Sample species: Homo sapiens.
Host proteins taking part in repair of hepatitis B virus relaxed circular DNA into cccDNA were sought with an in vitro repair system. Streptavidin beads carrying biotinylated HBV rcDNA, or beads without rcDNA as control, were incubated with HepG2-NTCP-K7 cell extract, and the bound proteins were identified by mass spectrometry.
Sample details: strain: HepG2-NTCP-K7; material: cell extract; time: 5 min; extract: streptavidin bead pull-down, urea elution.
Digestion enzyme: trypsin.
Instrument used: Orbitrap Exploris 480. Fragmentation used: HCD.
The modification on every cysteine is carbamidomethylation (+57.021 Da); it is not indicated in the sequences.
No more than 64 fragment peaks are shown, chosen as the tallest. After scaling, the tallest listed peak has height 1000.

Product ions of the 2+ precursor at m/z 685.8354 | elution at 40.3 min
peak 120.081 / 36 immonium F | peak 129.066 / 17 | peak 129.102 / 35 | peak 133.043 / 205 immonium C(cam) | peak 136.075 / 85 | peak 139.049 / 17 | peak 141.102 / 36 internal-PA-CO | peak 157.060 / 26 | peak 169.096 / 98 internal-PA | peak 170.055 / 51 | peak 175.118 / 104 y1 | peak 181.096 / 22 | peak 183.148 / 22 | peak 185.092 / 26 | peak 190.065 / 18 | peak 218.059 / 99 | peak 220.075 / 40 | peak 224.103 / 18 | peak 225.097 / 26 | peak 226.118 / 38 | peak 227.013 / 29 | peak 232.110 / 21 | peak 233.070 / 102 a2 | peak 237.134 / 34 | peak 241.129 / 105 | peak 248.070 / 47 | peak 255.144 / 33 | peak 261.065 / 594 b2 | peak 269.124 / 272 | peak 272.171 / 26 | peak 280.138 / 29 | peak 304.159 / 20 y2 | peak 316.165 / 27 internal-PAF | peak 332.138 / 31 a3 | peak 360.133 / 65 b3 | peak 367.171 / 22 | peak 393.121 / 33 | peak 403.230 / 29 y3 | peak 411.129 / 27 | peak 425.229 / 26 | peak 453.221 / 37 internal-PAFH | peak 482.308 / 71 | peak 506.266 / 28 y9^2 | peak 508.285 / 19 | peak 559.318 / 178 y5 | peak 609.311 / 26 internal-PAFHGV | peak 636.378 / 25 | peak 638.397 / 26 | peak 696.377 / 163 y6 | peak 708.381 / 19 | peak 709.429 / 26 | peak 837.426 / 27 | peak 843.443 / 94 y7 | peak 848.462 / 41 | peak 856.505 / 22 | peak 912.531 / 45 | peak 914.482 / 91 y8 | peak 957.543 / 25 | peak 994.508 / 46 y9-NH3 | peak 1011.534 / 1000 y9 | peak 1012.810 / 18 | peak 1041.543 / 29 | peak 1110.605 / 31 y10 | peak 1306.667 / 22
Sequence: [+43.0058]-GCVPAFHGVVER
Confidence: probable
Close rivals: none in contention
Mods: carbamylation on the N-terminus; Elemental formula: C59H91N19O17S; Intensity explained: 65%; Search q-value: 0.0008; From protein: Inositol-trisphosphate 3-kinase A (ITPKA, P23677); Protein positions: 229-240; Observed mass: 1369.656 Da